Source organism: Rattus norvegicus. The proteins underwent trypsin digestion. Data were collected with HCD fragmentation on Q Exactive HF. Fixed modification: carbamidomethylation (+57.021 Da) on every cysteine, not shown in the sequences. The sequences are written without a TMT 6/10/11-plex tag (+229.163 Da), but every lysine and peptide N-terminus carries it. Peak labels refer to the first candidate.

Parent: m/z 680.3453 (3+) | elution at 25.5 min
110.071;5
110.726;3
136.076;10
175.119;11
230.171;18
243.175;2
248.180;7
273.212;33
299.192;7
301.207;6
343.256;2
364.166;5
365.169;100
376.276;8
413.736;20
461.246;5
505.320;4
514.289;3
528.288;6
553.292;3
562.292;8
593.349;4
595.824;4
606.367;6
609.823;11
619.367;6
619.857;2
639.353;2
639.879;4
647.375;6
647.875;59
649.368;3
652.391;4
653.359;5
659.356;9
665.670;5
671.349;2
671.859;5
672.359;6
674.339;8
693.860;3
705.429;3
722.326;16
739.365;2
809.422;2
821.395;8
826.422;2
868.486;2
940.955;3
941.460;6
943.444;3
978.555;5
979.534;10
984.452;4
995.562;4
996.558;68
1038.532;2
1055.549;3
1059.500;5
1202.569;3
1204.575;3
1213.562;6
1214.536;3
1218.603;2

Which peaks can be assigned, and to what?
{"immonium Y": 136.08, "y1": 175.12, "intact tag": 230.17, "b2^2": 243.18, "b5^2": 413.74, "y4": 461.25, "b8^2": 528.29, "y5": 562.29, "b9^2": 609.82, "b10^2": 659.36, "prec-18^3": 674.34, "y6": 722.33, "b11^2": 739.37, "b5-17": 809.42, "y7": 821.40, "y8": 984.45, "b8-17": 1038.53, "y11": 1213.56}

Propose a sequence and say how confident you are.
#1 VRPEDAGTYVCTATNR (0.99)

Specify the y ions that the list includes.
y1, y4, y5, y6, y7, y8 and y11.

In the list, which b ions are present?
b2, b5, b8, b9, b10 and b11.